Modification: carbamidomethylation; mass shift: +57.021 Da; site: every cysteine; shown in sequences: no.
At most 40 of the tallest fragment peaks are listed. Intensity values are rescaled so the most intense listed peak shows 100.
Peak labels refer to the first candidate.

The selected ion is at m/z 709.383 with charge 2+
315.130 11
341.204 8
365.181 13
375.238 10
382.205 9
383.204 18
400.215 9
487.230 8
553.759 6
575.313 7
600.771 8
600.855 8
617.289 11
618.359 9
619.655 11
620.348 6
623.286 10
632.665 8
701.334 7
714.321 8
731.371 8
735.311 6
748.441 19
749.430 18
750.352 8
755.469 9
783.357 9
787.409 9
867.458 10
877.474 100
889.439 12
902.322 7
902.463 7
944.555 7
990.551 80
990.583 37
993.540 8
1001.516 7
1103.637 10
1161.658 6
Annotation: y6 748.441; y7 +E 877.474; y8 +I 990.551; y9 +I 1103.637; b3 +EAN 315.130
Top hit: EANIIENFLVQK
Conf.: 0.90
Lower-ranked matches: -
Elemental formula: C64H104N16O20
Protein: Testis-expressed protein 12 (Tex12, Q9CR81)
Protein positions: 95-106
Residues whose order the peaks leave open: E1-N3, N7-K12

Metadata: Species: Mus musculus. Enzyme: trypsin. Measured on timsTOF Pro.